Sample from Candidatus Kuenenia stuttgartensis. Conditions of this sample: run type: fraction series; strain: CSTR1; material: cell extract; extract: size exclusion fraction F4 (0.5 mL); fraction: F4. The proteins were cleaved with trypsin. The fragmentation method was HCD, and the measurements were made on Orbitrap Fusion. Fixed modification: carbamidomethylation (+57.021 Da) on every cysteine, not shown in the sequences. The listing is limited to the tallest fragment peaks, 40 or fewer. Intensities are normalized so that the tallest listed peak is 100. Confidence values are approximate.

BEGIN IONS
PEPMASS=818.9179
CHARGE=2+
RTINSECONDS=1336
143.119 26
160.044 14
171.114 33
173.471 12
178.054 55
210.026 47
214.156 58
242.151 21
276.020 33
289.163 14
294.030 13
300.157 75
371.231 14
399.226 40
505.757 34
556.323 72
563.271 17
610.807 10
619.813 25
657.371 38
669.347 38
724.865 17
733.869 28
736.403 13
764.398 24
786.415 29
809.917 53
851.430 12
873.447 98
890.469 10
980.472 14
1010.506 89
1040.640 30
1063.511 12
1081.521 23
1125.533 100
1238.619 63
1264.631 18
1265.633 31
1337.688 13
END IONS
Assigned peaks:
y(3)	289.163
y(6)	556.323
y(7)	657.371
y(8)	786.415
y(9)	873.447
y(10)	1010.506
y(10)++	505.757
y(11)	1125.533
y(11)++	563.271
y(12)	1238.619
y(12)++	619.813
y(13)	1337.688
y(13)++	669.347
y(14)++	733.869
b(2)	171.114
b(3)	300.157
b(4)	399.226
b(7)	764.398
b(8)	851.430
b(9)	980.472
b(10)	1081.521
y(12)-H2O++	610.807
y(14)-H2O++	724.865
b(10)-H2O	1063.511
a(2)	143.119
a(4)	371.231
a(7)	736.403
parent-H2O++	809.917
Best match: GIEVLDHSETPGLGGR - 99%
Modifications: none; Calculated monoisotopic mass: 1635.8216 Da; Share of listed intensity explained: 75%; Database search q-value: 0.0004; Protein: Putative Na(+)-translocating NADH-quinone reductase subunit C (NqrC, Q1Q256); Protein positions: 146-161; Taxon: Kuenenia stuttgartiensis; Precursor neutral mass: 1635.821 Da